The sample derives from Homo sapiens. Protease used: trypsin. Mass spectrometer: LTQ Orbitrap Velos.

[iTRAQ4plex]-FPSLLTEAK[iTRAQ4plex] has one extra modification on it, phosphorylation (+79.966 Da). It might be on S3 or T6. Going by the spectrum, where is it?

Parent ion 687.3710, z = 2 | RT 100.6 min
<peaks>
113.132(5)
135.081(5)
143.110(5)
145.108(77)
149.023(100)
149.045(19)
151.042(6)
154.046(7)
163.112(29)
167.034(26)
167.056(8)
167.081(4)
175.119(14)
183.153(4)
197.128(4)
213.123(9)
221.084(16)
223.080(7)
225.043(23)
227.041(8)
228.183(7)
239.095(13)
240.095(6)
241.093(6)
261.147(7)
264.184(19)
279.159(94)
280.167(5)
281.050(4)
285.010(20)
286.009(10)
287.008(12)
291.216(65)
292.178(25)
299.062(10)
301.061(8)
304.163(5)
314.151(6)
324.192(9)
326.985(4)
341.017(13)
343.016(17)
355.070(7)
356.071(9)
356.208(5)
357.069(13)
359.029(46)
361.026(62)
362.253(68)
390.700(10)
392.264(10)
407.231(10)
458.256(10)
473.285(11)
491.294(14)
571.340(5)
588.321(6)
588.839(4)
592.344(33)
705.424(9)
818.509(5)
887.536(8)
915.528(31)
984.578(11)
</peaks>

The modification lies on S3, hence [iTRAQ4plex]-FPS[Phospho]LLTEAK[iTRAQ4plex]. What is seen for y4 at 592.344, y5 at 705.424 and y6 at 818.509 fits S3 and does not fit T6.

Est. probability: 99%
Peak identities:
145.108  tag ion
362.253  y2
291.216  y1
592.344  y4
292.178  b1
264.184  a1
491.294  y3
473.285  y3-H2O
984.578  y8-H3PO4
458.256  b3-H3PO4
705.424  y5
887.536  y7-H3PO4
571.340  b4-H3PO4
818.509  y6